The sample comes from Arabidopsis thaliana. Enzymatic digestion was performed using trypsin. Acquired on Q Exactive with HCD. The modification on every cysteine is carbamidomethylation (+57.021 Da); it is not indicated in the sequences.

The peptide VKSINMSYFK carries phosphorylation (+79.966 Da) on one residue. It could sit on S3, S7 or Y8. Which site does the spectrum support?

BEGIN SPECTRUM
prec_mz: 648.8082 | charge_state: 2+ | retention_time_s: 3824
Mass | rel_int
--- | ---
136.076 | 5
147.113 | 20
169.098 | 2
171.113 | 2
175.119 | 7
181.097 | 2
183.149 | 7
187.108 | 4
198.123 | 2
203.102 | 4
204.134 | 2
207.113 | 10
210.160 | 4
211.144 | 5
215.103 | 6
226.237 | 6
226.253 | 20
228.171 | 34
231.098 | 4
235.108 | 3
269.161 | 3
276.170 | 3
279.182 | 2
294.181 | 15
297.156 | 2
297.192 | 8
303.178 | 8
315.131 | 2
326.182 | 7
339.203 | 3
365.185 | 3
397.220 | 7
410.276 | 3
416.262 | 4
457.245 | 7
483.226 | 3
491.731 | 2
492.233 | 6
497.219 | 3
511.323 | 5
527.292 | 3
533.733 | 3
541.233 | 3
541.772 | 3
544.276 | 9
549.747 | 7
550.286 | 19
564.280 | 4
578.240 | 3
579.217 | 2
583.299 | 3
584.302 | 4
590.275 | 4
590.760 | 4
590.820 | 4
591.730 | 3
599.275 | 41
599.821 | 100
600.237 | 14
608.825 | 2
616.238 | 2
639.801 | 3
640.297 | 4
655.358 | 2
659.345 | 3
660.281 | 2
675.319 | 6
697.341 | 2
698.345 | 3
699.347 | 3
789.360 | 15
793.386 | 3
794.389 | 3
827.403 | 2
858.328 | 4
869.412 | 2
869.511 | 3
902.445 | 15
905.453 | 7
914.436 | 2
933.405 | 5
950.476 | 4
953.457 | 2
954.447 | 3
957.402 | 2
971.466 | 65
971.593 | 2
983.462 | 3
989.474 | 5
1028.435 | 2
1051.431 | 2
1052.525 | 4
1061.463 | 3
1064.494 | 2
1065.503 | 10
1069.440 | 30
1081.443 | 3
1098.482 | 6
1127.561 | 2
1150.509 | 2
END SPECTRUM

The signal assigned to y4+ at 544.276, y6+ at 789.360 and y7+ at 902.445 is compatible with S3 and not with S7. The site that agrees with y4+ at 544.276, y6+ at 789.360 and y7+ at 902.445 is S3 and not Y8. The modified residue is S3: VKS[+79.9663]INMSYFK.

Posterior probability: 0.99
Ions assigned: 599.82: precursor-H3PO4++, 971.47: y8-H3PO4+, 599.28: y9++, 228.17: b2+, 1069.44: y8+, 147.11: y1+, 550.29: y9-H3PO4++, 789.36: y6+, 902.45: y7+, 294.18: y2+, 544.28: y4+, 297.19: b3-H3PO4+, 457.25: y3+, 905.45: b8-H3PO4+, 675.32: y5+, 136.08: Y immonium, 211.14: b2-NH3+, 1052.53: b9-H3PO4+, 590.76: y9-NH3++, 210.16: b2-H2O+, 640.30: precursor-NH3++, 410.28: b4-H3PO4+, 639.80: precursor-H2O++, 276.17: y2-H2O+, 655.36: b6-H3PO4+, 1051.43: y8-H2O+, 1150.51: b9+